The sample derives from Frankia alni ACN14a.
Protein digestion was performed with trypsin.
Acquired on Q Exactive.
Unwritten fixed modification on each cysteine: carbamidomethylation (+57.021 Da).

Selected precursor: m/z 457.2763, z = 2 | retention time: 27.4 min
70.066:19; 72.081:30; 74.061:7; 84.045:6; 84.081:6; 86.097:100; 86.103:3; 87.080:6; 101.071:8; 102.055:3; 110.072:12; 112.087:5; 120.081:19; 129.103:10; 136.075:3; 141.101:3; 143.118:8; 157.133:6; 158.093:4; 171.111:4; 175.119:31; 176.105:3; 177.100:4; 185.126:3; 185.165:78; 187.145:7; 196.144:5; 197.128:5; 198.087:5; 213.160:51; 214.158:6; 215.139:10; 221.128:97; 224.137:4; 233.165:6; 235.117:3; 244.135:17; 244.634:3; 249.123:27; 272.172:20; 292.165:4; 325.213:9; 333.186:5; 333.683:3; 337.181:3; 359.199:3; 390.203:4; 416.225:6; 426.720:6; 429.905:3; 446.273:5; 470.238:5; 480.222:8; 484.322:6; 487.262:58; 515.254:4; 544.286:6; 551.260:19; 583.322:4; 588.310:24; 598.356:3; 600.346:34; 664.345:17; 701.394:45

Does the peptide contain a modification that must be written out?
The answer is no.

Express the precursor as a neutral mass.
Taking the proton mass 1.00728 off the m/z and then multiplying by 2 gives 912.538 Da.

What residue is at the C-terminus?
It is arginine (R).

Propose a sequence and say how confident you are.
#1 IVITPSGAR, 0.99

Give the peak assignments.
P immonium = 70.066; V immonium = 72.081; T immonium = 74.061; L/I immonium = 86.097; R-NH3 immonium = 112.087; y1-NH3 = 158.093; y1 = 175.119; a2 = 185.165; int. IT-CO = 187.145; int. IT-H2O = 197.128; b2 = 213.160; int. IT = 215.139; y5^2+ = 244.135; y5-NH3 = 470.238; y5 = 487.262; y6 = 588.310; y7 = 701.394
Probably mixed in: TFLAM[Oxidation]ASR (2+, m/z 456.73): b2 = 249.123; y3 = 333.186; y4 = 480.222; y5 = 551.260; y6 = 664.345